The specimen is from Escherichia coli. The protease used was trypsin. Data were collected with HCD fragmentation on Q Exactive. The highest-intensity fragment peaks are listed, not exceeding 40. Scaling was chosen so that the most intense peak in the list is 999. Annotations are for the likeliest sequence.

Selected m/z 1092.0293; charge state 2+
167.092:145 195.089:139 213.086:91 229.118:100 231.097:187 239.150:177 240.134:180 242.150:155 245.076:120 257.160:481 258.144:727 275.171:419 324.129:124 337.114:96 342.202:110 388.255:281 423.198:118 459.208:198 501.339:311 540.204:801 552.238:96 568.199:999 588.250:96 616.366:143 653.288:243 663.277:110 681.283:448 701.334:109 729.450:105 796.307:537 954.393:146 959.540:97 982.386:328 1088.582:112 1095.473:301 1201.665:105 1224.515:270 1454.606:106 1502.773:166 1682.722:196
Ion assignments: {"275.171": "y2", "388.255": "y3", "501.339": "y4", "616.366": "y5", "729.450": "y6", "959.540": "y8", "1088.582": "y9", "1201.665": "y10", "1502.773": "y12", "245.076": "b2", "568.199": "b5", "681.283": "b6", "796.307": "b7", "982.386": "b8", "1095.473": "b9", "1224.515": "b10", "1454.606": "b12", "1682.722": "b14", "257.160": "y2-H2O", "258.144": "y2-NH3", "540.204": "a5", "653.288": "a6", "954.393": "a8", "167.092": "int GH-CO", "195.089": "int GH", "213.086": "int ET-H2O", "229.118": "int ID", "231.097": "int ET", "242.150": "int IQ", "324.129": "int EGH", "342.202": "int LDL", "423.198": "int GHID", "459.208": "int TELD"}
Sequence: DEEGHIDWLETELDLIQK, 99%
Bonds covered: 12 of 17; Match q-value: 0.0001; Measured neutral mass: 2182.044 Da